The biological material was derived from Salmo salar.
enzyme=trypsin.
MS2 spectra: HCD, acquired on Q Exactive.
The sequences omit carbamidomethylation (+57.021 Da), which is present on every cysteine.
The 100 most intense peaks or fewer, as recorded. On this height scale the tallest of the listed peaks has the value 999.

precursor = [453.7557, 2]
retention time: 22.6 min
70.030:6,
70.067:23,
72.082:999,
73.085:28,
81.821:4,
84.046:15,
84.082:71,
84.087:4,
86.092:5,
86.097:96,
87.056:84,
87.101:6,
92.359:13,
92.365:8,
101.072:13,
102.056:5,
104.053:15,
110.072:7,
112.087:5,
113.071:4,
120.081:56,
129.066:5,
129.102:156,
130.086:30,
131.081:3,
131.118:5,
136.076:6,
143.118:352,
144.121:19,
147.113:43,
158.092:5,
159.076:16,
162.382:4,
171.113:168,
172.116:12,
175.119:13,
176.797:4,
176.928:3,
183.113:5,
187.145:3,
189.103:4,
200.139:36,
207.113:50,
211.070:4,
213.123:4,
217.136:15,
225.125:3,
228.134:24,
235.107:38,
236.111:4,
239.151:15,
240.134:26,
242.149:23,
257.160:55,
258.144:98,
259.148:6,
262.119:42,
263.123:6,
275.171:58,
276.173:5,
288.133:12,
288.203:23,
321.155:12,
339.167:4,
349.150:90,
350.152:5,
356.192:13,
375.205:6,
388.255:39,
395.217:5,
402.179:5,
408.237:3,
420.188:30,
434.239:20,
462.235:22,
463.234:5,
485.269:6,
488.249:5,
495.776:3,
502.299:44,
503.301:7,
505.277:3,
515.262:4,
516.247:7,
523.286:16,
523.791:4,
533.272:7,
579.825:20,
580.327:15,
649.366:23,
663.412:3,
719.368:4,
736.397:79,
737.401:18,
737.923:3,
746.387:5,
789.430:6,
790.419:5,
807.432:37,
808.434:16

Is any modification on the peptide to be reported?
No modification to report.

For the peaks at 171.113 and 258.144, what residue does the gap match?
The spacing comes out at 87.031. That corresponds to serine (S), residue mass 87.032.

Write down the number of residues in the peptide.
It has 8 residues.

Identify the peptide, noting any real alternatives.
VASFNIQK
Probability correct: 99%

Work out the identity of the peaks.
m/z 72.082: immonium V
m/z 73.085: immonium V 13C
m/z 84.046: immonium Q-NH3
m/z 84.082: immonium K-NH3
m/z 86.097: immonium L/I
m/z 87.056: immonium N
m/z 87.101: immonium L/I 13C
m/z 101.072: immonium Q
m/z 120.081: immonium F
m/z 129.102: y(1)-H2O
m/z 130.086: y(1)-NH3
m/z 131.081: int. AS-CO
m/z 143.118: a(2)
m/z 144.121: a(2) 13C
m/z 147.113: y(1)
m/z 159.076: int. AS
m/z 171.113: b(2)
m/z 172.116: b(2) 13C
m/z 200.139: int. NI-CO
m/z 207.113: int. SF-CO
m/z 228.134: int. NI
m/z 235.107: int. SF
m/z 236.111: int. SF 13C
m/z 240.134: b(3)-H2O
m/z 242.149: int. IQ
m/z 257.160: y(2)-H2O
m/z 258.144: b(3)
m/z 259.148: b(3) 13C
m/z 262.119: int. FN
m/z 263.123: int. FN 13C
m/z 275.171: y(2)
m/z 276.173: y(2) 13C
m/z 349.150: int. SFN
m/z 350.152: int. SFN 13C
m/z 356.192: int. NIQ
m/z 375.205: int. FNI
m/z 388.255: y(3)
m/z 395.217: y(7)-H2O++
m/z 420.188: int. ASFN
m/z 462.235: int. SFNI
m/z 463.234: int. SFNI 13C
m/z 485.269: y(4)-NH3
m/z 502.299: y(4)
m/z 503.301: y(4) 13C
m/z 649.366: y(5)
m/z 719.368: y(6)-NH3
m/z 736.397: y(6)
m/z 737.401: y(6) 13C
m/z 789.430: y(7)-H2O
m/z 807.432: y(7)
m/z 808.434: y(7) 13C

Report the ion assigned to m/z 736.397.
It is y(6) at m/z 736.397: the last 6 residues (SFNIQK), charge 1+.